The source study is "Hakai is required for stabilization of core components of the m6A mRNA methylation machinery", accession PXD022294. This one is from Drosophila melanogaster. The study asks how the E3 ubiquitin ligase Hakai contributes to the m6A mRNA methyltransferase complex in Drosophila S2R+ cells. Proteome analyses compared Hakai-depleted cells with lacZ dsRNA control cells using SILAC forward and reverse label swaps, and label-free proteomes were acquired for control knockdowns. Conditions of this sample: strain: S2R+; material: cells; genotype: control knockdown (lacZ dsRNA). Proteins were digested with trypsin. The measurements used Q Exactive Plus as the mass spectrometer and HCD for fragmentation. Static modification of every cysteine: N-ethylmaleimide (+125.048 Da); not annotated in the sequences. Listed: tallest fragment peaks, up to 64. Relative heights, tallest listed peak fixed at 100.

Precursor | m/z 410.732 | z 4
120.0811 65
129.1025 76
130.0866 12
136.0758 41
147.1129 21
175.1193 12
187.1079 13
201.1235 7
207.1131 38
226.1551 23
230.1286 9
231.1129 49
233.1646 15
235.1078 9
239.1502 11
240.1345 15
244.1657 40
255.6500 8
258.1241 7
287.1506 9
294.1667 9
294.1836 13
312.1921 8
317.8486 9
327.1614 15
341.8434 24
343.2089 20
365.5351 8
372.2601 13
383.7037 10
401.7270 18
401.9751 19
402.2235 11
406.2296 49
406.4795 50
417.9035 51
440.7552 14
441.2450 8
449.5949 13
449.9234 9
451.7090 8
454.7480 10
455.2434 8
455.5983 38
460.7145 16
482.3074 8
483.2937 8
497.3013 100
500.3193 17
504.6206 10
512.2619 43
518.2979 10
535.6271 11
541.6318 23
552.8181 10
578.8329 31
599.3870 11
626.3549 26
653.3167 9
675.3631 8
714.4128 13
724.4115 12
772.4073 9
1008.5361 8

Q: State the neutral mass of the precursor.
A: 1638.899 Da, i.e. (m/z − 1.00728) × 4.

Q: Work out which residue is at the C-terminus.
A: Lysine, written K.

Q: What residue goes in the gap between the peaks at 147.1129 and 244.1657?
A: For a gap of 97.0528, the match is proline (P), with residue mass 97.0528.

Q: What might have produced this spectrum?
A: QFLFRPHDVQKPK
Reliability: 99%

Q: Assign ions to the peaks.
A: 129.1025 = y1-H2O | 120.0811 = Imm-F | 417.9035 = y10 3+ | 406.4795 = prec-NH3 4+ | 406.2296 = prec-H2O 4+ | 512.2619 = b8-H2O 2+ | 244.1657 = y2 | 455.5983 = y11 3+ | 626.3549 = y10 2+ | 226.1551 = y2-H2O | 147.1129 = y1 | 500.3193 = y4 | 372.2601 = y3 | 714.4128 = y6 | 130.0866 = y1-NH3 | 599.3870 = y5 | 552.8181 = y9 2+ | 504.6206 = y12 3+ | 454.7480 = b7-H2O 2+ | 772.4073 = b6-NH3 | 483.2937 = y4-NH3 | 455.2434 = b7-NH3 2+ | 482.3074 = y4-H2O | 675.3631 = b5-NH3 | 258.1241 = b2-H2O

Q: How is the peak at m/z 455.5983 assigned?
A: m/z 455.5983 corresponds to y11 3+, i.e. the last 11 residues (LFRPHDVQKPK), charge 3+.

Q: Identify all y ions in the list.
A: y1, y2, y3, y4, y5, y6, y9, y10, y11 and y12.

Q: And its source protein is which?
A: E1 ubiquitin-activating enzyme (Uba1, Q8T0L3), residues 651 to 663.